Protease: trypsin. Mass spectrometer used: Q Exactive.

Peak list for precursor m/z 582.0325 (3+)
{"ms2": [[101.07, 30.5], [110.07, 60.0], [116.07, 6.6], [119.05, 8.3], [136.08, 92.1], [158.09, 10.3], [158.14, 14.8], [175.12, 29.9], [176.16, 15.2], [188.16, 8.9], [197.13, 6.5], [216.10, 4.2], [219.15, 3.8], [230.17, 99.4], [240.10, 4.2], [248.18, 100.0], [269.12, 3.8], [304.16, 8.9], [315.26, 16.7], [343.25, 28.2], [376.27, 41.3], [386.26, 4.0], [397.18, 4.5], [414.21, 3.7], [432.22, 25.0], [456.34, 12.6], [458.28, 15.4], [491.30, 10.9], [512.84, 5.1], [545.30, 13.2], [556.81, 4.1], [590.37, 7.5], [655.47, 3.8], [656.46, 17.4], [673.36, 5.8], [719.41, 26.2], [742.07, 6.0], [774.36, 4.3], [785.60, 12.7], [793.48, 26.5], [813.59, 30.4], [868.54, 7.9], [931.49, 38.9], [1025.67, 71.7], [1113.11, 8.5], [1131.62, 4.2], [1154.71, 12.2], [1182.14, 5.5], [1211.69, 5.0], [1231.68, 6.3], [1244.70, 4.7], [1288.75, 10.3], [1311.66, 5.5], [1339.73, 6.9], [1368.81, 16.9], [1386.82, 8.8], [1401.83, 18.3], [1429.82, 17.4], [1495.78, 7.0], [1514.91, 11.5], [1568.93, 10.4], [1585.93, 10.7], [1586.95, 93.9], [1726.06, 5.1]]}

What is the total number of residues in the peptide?
9 residues.

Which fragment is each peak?
230.17: cleaved tag
1025.67: b5
376.27: y1
931.49: y6
813.59: b3
343.25: b1
719.41: y4
1401.83: y8
1368.81: b8
315.26: a1
785.60: a3
456.34: b2
1154.71: b6
491.30: y2
1288.75: y7
590.37: y3

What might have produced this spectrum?
(+229.16)-ILK(+229.16)PDEVDK(+229.16)
Confidence in the match: 0.99

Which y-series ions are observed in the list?
y1, y2, y3, y4, y6, y7 and y8.

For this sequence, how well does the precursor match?
m/z calculated: 582.0323. Resulting error: +0.3 ppm.

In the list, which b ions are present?
b1, b2, b3, b5, b6 and b8.

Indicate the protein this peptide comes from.
Proteasome subunit alpha type (NEMVEDRAFT_v1g179894, A7RMQ8), residues 221 to 229.